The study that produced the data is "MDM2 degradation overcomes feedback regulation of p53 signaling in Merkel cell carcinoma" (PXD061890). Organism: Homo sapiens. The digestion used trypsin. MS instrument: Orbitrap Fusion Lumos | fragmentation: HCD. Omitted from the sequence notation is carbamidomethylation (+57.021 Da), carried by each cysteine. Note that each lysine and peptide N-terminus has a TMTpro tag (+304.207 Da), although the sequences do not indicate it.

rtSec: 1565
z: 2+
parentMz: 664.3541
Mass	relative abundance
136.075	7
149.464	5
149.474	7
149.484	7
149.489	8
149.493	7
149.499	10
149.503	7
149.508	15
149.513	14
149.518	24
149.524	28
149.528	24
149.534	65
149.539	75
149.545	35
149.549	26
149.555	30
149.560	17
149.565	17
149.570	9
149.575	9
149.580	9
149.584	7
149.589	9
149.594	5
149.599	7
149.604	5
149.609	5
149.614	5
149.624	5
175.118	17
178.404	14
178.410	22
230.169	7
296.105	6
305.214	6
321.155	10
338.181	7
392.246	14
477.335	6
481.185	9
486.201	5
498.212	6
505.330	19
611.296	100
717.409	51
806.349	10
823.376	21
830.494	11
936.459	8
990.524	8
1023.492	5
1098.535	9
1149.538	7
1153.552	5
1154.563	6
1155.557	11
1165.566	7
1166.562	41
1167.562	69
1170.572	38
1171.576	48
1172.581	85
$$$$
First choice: SLPDICYR (firm)
PTMs: only the fixed ones | Elemental formula: C52[13C]7H95N13[15N]2O17S | Theoretical neutral mass: 1326.6927 Da | Share of listed intensity explained: 26% | From protein: CCHC-type zinc finger nucleic acid binding protein (CNBP, P62633) | Location: 49-56 | Taxon: Homo sapiens | Precursor neutral mass: 1326.694 Da | Termini: one end was not made by the enzyme | Stretches of unproven order: P3-D4
Annotated peaks: 175.12 y1; 338.18 y2; 498.21 y3; 611.30 y4; 823.38 y6; 936.46 y7; 392.25 b1; 505.33 b2; 717.41 b4; 830.49 b5; 990.52 b6; 321.16 y2-NH3; 481.19 y3-NH3; 806.35 y6-NH3; 477.34 a2; 486.20 int PDIC; 136.08 Y immonium; 305.21 intact tag